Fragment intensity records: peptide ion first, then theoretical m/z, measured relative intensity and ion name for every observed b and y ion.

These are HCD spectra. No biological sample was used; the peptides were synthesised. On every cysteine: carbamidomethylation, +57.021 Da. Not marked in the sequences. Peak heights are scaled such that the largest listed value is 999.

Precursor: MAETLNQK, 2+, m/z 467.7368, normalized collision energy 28
147.11	90	y1
203.08	709	b2
275.17	110	y2
332.13	170	b3
366.70	10	y6 2+
389.21	300	y3
402.22	20	y7 2+
433.18	60	b4
502.30	200	y4
546.26	20	b5
603.35	539	y5
660.30	10	b6
732.39	999	y6
788.36	20	b7
803.43	929	y7

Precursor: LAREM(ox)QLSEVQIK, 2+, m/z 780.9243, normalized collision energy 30
147.11	653	y1
185.13	38	b2
260.20	807	y2
341.23	115	b3
373.19	38	b6 2+
388.26	346	y3
429.73	77	b7 2+
470.27	38	b4
473.24	77	b8 2+
487.32	346	y4
537.77	538	b9 2+
587.30	307	b10 2+
616.37	77	y5
617.31	38	b5
651.33	307	b11 2+
703.40	192	y6
707.87	154	b12 2+
745.37	154	b6
816.48	38	y7
858.45	269	b7
945.48	154	b8
1074.52	999	b9
1173.59	730	b10
1301.65	845	b11
1414.74	269	b12

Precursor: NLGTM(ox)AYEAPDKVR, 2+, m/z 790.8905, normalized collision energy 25
175.12	270	y1
228.13	250	b2
285.16	120	b3
386.20	190	b4
402.28	200	y3
598.29	90	y10 2+
614.36	509	y5
677.33	999	y12 2+
685.40	460	y6
733.87	240	y13 2+
767.34	130	b7
814.44	559	y7
967.42	100	b9
977.51	440	y8
1048.54	470	y9
1195.58	340	y10
1296.63	130	y11
1353.65	310	y12

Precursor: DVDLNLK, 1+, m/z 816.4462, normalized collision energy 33
147.11	220	y1
215.10	270	b2
260.20	240	y2
330.13	999	b3
374.24	509	y3
443.21	170	b4
487.32	290	y4
557.26	190	b5
602.35	120	y5
670.34	120	b6
701.42	50	y6

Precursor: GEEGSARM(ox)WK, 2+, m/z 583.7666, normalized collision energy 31
147.11	529	y1
187.07	849	b2
316.11	90	b3
333.19	120	y2
426.21	480	y7 2+
480.23	100	y3
490.73	999	y8 2+
555.26	140	y9 2+
687.31	90	b7
834.34	200	b8
851.42	420	y7
980.46	350	y8
1020.42	190	b9

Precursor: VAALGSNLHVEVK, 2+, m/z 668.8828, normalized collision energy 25
147.11	150	y1
171.11	340	b2
242.15	699	b3
246.18	190	y2
355.23	140	b4
375.22	150	y3
412.26	50	b5
463.26	20	y8 2+
474.29	130	y4
491.77	90	y9 2+
499.29	10	b6
546.30	10	b11 2+
548.31	310	y10 2+
583.83	789	y11 2+
595.83	10	b12 2+
611.35	140	y5
613.33	30	b7
619.35	330	y12 2+
724.44	60	y6
726.41	50	b8
838.48	90	y7
863.47	120	b9
925.51	200	y8
962.54	100	b10
982.53	999	y9
1091.58	150	b11
1095.62	210	y10
1166.65	200	y11
1190.65	90	b12
1237.69	20	y12

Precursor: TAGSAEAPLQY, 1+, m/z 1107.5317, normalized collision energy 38
173.09	636	b2
182.08	340	y1
230.11	318	b3
310.14	999	y2
317.15	272	b4
388.18	272	b5
423.22	182	y3
517.23	159	b6
520.28	522	y4
588.26	68	b7
591.31	114	y5
685.32	45	b8

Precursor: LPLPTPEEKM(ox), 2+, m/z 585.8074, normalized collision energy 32
166.05	190	y1
211.14	999	b2
294.15	130	y2
324.23	200	b3
325.15	70	y5 2+
375.67	10	y6 2+
421.28	30	b4
423.19	90	y3
424.20	330	y7 2+
480.74	80	y8 2+
522.33	50	b5
529.27	110	y9 2+
649.29	739	y5
748.42	20	b7
750.33	110	y6
847.39	999	y7
877.47	40	b8
960.47	180	y8
1005.56	50	b9
1057.52	40	y9

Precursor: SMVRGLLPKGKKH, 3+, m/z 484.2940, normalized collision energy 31
156.08	999	y1
219.08	40	b2
235.15	10	y4 2+
284.17	50	y2
322.68	60	b6 2+
347.72	619	y6 2+
379.22	20	b7 2+
404.26	30	y7 2+
412.27	30	y3
427.75	20	b8 2+
469.29	260	y4
474.25	30	b4
520.31	30	b10 2+
531.27	20	b5
584.36	290	b11 2+
597.38	140	y5
616.90	70	y11 2+
644.35	400	b6
648.40	709	b12 2+
694.44	310	y6
757.44	799	b7
982.59	70	b9
1039.61	20	b10
1167.70	20	b11

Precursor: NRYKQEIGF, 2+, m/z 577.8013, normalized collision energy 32
166.09	519	y1
223.11	519	y2
271.15	240	b2
336.19	130	y3
345.69	200	b5 2+
410.21	769	b6 2+
434.21	330	b3
465.23	20	y4
466.75	769	b7 2+
495.26	230	b8 2+
520.78	30	y8 2+
562.31	569	b4
593.29	40	y5
690.37	380	b5
721.39	30	y6
819.41	999	b6
884.45	30	y7
932.49	200	b7

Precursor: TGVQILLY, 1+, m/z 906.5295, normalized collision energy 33
159.08	70	b2
258.14	340	b3
295.17	80	y2
386.20	999	b4
499.29	829	b5
612.37	410	b6
725.46	90	b7

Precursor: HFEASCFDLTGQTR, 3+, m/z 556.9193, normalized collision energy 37
175.12	340	y1
276.17	100	y2
285.13	460	b2
404.23	50	y3
414.18	240	b3
461.25	789	y4
485.21	310	b4
554.23	260	b9 2+
562.29	999	y5
572.25	150	b5
675.38	450	y6
732.28	250	b6
790.41	320	y7
937.47	90	y8
994.37	370	b8

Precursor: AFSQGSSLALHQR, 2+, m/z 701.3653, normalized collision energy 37
175.12	180	y1
219.11	330	b2
303.18	190	y2
306.14	60	b3
440.24	360	y3
484.77	20	y9 2+
553.32	270	y4
592.31	50	y11 2+
624.36	410	y5
737.44	180	y6
824.47	290	y7
911.51	280	y8
968.53	999	y9
1096.59	180	y10
1183.62	400	y11

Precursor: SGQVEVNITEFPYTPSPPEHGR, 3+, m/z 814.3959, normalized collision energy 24
145.06	80	b2
273.12	549	b3
346.68	320	y6 2+
372.19	330	b4
438.72	340	y8 2+
489.24	80	y9 2+
501.23	190	b5
600.30	90	b6
619.30	310	y11 2+
692.35	589	y6
692.84	320	y12 2+
779.38	70	y7
807.88	280	y14 2+
827.43	200	b8
864.42	150	y15 2+
876.43	629	y8
921.44	629	y16 2+
970.98	360	y17 2+
977.48	90	y9
1035.50	999	y18 2+
1057.52	80	b10
1085.03	819	y19 2+
1140.54	90	y10
1204.58	90	b11
1237.60	589	y11
1384.66	100	y12
1513.71	70	y13